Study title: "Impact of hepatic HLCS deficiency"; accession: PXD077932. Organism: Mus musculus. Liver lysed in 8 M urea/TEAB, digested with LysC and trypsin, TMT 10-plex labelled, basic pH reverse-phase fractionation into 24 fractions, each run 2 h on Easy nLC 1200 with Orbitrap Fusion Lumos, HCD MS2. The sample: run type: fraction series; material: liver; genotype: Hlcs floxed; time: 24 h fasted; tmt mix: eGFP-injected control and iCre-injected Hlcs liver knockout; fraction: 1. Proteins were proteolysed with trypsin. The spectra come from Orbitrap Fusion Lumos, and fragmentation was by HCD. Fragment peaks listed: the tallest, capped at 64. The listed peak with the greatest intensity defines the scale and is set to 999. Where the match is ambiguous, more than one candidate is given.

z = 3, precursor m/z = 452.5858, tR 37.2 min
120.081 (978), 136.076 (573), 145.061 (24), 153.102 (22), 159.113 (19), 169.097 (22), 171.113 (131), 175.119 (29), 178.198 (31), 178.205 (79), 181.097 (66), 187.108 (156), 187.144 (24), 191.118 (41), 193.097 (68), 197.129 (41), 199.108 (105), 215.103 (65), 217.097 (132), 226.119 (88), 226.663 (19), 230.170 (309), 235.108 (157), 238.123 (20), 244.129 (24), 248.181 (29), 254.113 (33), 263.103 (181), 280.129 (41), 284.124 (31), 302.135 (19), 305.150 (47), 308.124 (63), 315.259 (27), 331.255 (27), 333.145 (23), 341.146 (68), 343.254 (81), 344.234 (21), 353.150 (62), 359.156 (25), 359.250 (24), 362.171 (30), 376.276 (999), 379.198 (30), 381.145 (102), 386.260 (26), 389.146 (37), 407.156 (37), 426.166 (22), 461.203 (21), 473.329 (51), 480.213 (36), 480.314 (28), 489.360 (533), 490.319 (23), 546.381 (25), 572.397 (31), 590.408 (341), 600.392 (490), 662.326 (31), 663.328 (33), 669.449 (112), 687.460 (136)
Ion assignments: 376.276 y1 +K(tmt), 489.360 y2 +I, 590.408 y3 +T, 687.460 y4 +P, 344.234 y4++, 263.103 b2 +FD, 362.171 b3 +V, 359.250 y1-NH3, 572.397 y3-H2O, 669.449 y4-H2O, 235.108 a2, 145.061 internal-SG, 159.113 internal-VS-CO, 169.097 internal-VS-H2O, 171.113 internal-PT-CO, 181.097 internal-PT-H2O, 187.108 internal-VS, 199.108 internal-PT, 215.103 internal-DV, 226.119 internal-VSG-H2O, 244.129 internal-VSG, 284.124 internal-DVS-H2O, 302.135 internal-DVS, 308.124 internal-SGY, 359.156 internal-DVSG, 120.081 imm. F, 136.076 imm. Y, 230.170 tag ion
Top hit: FDVSGYPTIK(tmt)
Reliability: 50%
Next best: FDVSGYPTLK(tmt), probability 50%
Leucine and isoleucine cannot be told apart here.